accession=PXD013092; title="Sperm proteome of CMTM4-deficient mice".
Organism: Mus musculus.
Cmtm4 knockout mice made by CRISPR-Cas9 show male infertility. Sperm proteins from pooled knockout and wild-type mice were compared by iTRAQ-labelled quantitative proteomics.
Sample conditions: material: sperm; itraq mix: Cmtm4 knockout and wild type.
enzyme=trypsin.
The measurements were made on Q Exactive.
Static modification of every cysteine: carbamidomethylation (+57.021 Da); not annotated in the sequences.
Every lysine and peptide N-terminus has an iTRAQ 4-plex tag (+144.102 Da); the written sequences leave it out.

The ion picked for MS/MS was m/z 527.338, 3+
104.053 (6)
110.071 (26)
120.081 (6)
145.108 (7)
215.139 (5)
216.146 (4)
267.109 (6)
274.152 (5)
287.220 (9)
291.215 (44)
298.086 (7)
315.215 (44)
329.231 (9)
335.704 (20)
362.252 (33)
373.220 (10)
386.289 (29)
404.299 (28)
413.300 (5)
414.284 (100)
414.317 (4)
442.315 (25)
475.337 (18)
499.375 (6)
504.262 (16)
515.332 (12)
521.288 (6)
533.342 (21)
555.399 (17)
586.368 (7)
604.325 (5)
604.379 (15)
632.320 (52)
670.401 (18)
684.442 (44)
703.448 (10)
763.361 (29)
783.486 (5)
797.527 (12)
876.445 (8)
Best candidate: ALLLEILHEIK, 99%
Modifications: only the fixed ones; Matched intensity: 44%; Bond coverage: 10 of 10; From protein: ERO1-like protein alpha (Ero1a, Q8R180); Residues: 338-348; Taxon: Mus musculus
Matched peaks:
291.22,y1 +K
404.30,y2 +I
533.34,y3 +E
670.40,y4 +H
335.70,y4++
783.49,y5 +L
216.15,b1 +A
329.23,b2 +L
442.32,b3 +L
555.40,b4 +L
684.44,b5 +E
797.53,b6 +I
386.29,y2-H2O
515.33,y3-H2O
414.32,a3
110.07,imm. H
145.11,tag ion